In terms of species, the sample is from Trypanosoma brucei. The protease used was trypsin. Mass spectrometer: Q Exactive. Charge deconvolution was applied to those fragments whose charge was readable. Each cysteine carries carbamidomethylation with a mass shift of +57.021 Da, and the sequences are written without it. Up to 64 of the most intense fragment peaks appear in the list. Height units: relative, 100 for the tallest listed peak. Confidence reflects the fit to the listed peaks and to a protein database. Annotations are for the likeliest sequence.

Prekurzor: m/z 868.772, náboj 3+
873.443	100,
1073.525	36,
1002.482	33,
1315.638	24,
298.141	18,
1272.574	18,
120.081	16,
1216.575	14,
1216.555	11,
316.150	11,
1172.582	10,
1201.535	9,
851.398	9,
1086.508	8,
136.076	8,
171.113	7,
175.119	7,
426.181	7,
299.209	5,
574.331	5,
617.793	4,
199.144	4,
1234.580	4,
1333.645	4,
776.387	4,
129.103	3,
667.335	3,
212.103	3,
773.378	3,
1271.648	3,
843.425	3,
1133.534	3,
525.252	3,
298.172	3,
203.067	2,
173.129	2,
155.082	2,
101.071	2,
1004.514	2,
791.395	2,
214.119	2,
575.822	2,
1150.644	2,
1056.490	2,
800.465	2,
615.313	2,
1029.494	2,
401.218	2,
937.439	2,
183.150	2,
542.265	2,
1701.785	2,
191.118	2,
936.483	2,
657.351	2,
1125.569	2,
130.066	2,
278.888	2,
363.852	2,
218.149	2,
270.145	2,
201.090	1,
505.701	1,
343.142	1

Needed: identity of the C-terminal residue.
That is arginine (R).

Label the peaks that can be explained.
y1 175.119, y5 574.331, y7 776.387, y8 873.443, y10 1073.525, y11 1172.582, y12 1271.648, b3 214.119, b8 791.395, b10 1002.482, b11 1133.534, b12 1234.580, b13 1333.645, y10-NH3 1056.490, b8-H2O 773.378, b12-H2O 1216.575, b13-H2O 1315.638, a2 129.103, int GL 171.113, int VV 199.144, int SD 203.067, int PN 212.103, int AEP 298.141, int PNM 343.142, imm. F 120.081

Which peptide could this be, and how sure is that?
VGGLSTEFPNMTVVVAEPSDVNSVR - firm, 99%

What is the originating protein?
Nucleoside diphosphate kinase, putative (Tb09.211.2560, Q38DQ0), residues 156 to 180.

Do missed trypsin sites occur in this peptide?
None present.

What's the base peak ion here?
m/z 873.443 is y8: the last 8 residues (PSDVNSVR), charge 1+.